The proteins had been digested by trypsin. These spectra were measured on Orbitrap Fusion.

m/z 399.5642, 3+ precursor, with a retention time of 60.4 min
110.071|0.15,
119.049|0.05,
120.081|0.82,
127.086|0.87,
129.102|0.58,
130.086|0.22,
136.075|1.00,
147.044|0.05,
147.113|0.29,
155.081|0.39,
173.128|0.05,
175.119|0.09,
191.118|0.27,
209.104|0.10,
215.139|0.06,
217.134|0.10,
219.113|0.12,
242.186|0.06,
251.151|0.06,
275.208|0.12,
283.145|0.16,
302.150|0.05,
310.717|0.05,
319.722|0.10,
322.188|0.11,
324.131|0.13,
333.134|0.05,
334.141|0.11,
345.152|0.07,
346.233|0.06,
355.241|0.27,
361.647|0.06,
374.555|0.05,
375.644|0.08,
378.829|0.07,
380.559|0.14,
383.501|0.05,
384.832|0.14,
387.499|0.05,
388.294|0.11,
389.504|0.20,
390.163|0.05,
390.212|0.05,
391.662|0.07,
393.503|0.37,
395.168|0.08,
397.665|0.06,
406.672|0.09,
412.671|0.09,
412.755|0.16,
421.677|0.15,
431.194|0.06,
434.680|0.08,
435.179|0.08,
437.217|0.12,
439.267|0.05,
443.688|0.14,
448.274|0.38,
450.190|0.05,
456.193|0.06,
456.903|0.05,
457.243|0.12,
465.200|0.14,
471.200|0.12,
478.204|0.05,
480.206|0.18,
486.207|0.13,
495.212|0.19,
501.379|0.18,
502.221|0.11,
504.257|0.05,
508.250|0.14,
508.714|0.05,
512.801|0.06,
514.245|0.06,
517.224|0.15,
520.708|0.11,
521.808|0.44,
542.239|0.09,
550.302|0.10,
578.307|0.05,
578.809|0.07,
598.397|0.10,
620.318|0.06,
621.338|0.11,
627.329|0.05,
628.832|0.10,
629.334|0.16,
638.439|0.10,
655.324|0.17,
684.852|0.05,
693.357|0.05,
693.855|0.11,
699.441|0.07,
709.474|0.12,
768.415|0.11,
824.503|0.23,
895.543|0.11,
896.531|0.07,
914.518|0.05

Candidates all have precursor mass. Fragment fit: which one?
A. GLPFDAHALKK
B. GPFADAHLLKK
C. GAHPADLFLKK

Option B.

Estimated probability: 0.99
Annotated peaks:
  127.086 a2
  120.081 Imm-F
  129.102 y1-H2O
  521.808 y9++
  155.081 b2
  448.274 y8++
  147.113 y1
  355.241 y6++
  824.503 y7
  130.086 y1-NH3
  501.379 y4
  412.755 y7++
  110.071 Imm-H
  380.559 y10+++
  324.131 internal-DAH
  437.217 internal-DAHL
  709.474 y6
  275.208 y2
  334.141 internal-FAD
  388.294 y3
  322.188 internal-AHL
  895.543 y8
  638.439 y5
  319.722 y5++
  395.168 internal-ADAH
  512.801 y9-H2O++
  431.194 internal-PFAD
  439.267 y8-H2O++
  302.150 b3